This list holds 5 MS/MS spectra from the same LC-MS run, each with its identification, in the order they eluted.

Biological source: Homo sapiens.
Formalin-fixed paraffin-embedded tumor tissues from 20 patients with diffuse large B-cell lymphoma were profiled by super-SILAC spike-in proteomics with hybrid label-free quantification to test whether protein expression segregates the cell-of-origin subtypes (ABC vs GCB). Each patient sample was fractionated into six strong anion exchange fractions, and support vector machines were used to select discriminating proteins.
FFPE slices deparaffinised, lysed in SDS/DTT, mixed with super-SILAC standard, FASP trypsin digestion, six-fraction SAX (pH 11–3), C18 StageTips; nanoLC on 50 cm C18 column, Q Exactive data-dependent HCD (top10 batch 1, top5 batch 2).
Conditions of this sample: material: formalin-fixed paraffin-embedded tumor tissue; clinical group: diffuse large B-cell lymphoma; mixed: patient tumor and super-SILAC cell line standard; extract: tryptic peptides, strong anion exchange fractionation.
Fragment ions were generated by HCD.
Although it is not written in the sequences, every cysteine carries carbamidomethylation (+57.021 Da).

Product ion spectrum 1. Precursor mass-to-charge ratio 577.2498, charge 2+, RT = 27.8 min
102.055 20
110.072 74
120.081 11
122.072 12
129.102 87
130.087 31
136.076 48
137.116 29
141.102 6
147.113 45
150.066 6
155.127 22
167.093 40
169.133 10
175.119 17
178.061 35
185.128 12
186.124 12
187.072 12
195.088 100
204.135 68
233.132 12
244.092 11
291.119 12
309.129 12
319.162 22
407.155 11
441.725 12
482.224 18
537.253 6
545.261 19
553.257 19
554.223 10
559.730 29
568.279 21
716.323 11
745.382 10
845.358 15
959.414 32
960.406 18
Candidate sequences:
- GHNQ(deam)YAYDGK 0.95
Calculated monoisotopic mass: 1152.4836 Da | Precursor error: +1.3 ppm
Annotation: [(147.113, "y1"), (204.135, "y2"), (319.162, "y3"), (482.224, "y4"), (553.257, "y5"), (716.323, "y6"), (845.358, "y7"), (959.414, "y8"), (195.088, "b2"), (309.129, "b3"), (129.102, "y1-H2O"), (130.087, "y1-NH3"), (186.124, "y2-H2O"), (291.119, "b3-H2O"), (167.093, "a2"), (244.092, "internal NQ(deam)"), (407.155, "internal NQ(deam)Y"), (110.072, "H immonium"), (136.076, "Y immonium")]

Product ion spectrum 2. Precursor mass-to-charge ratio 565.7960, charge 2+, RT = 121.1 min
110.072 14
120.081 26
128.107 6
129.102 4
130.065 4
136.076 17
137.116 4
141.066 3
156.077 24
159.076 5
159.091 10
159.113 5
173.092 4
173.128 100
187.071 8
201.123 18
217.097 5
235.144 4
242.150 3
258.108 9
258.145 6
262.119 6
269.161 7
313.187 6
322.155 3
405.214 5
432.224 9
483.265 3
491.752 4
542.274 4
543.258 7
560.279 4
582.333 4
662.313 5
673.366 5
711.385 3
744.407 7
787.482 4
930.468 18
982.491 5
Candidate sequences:
- SIGEAIQYLH 0.99
Calculated monoisotopic mass: 1129.5768 Da | Precursor error: +0.6 ppm
Annotation: [(156.077, "y1"), (269.161, "y2"), (432.224, "y3"), (560.279, "y4"), (673.366, "y5"), (744.407, "y6"), (930.468, "y8"), (201.123, "b2"), (258.145, "b3"), (542.274, "y4-H2O"), (543.258, "y4-NH3"), (173.128, "a2"), (159.076, "internal GE-CO"), (187.071, "internal GE"), (242.150, "internal IQ"), (258.108, "internal GEA"), (313.187, "internal AIQ"), (405.214, "internal IQY"), (110.072, "H immonium"), (136.076, "Y immonium")]

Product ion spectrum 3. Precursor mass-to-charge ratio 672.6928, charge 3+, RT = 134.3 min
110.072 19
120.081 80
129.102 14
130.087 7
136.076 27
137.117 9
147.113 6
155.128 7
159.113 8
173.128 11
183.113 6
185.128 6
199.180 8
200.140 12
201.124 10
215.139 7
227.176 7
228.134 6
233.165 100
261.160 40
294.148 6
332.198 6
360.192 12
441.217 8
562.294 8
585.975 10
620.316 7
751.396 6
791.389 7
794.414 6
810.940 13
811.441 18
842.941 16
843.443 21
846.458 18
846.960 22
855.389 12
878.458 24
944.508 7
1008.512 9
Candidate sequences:
- FIAPSGHGLKPLDIEFM(ox)K 0.90
Calculated monoisotopic mass: 2015.0550 Da | Precursor error: +0.8 ppm
Annotation: [(147.113, "y1"), (294.148, "y2"), (441.217, "y3"), (1008.512, "y8"), (794.414, "y14 2+"), (842.941, "y15 2+"), (562.294, "y15 3+"), (878.458, "y16 2+"), (585.975, "y16 3+"), (261.160, "b2"), (332.198, "b3"), (129.102, "y1-H2O"), (130.087, "y1-NH3"), (944.508, "y8-CH4SO"), (810.940, "y15-CH4SO 2+"), (846.458, "y16-CH4SO 2+"), (233.165, "a2"), (185.128, "internal IA"), (110.072, "H immonium"), (120.081, "F immonium"), (811.441, "y15-CH4SO 2+ isotope"), (843.443, "y15 2+ isotope"), (846.960, "y16-CH4SO 2+ isotope")]

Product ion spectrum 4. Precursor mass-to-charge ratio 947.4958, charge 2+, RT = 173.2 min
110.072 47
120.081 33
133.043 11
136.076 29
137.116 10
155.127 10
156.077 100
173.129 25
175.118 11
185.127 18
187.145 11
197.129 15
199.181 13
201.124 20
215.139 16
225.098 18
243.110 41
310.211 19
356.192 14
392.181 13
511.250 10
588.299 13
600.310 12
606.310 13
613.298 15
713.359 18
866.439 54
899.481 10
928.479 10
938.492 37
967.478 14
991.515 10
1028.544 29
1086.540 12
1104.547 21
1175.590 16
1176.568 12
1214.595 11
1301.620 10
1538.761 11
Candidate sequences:
- LTLYDIAHTPGVAADLSH 0.99
Calculated monoisotopic mass: 1892.9632 Da | Precursor error: +7.3 ppm
Annotation: [(156.077, "y1"), (243.110, "y2"), (356.192, "y3"), (613.298, "y6"), (866.439, "y9"), (967.478, "y10"), (1104.547, "y11"), (1175.590, "y12"), (588.299, "y12 2+"), (215.139, "b2"), (606.310, "b5"), (1028.544, "b9"), (1538.761, "b15"), (225.098, "y2-H2O"), (1086.540, "y11-H2O"), (197.129, "b2-H2O"), (310.211, "b3-H2O"), (187.145, "a2"), (938.492, "prec-H2O 2+"), (173.129, "internal LS-CO"), (185.127, "internal IA"), (201.124, "internal LS"), (392.181, "internal LYD"), (511.250, "internal PGVAAD"), (110.072, "H immonium"), (136.076, "Y immonium")]

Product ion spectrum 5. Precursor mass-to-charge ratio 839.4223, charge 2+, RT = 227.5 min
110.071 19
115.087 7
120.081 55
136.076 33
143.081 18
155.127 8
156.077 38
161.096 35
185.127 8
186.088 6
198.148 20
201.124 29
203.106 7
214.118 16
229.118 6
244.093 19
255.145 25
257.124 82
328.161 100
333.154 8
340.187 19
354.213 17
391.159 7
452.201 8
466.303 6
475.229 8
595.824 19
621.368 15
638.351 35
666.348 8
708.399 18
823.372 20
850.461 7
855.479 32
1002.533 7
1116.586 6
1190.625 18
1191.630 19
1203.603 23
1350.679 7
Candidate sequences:
- (carb)-VNAFSNFFSGPIVVH 0.99
Calculated monoisotopic mass: 1676.8311 Da | Precursor error: -0.6 ppm
Annotation: [(156.077, "y1"), (255.145, "y2"), (354.213, "y3"), (621.368, "y6"), (708.399, "y7"), (855.479, "y8"), (1002.533, "y9"), (1116.586, "y10"), (1203.603, "y11"), (1350.679, "y12"), (143.081, "b1"), (257.124, "b2"), (328.161, "b3"), (475.229, "b4"), (823.372, "b7"), (115.087, "a1"), (186.088, "internal NA"), (333.154, "internal NAF"), (110.071, "H immonium"), (120.081, "F immonium")]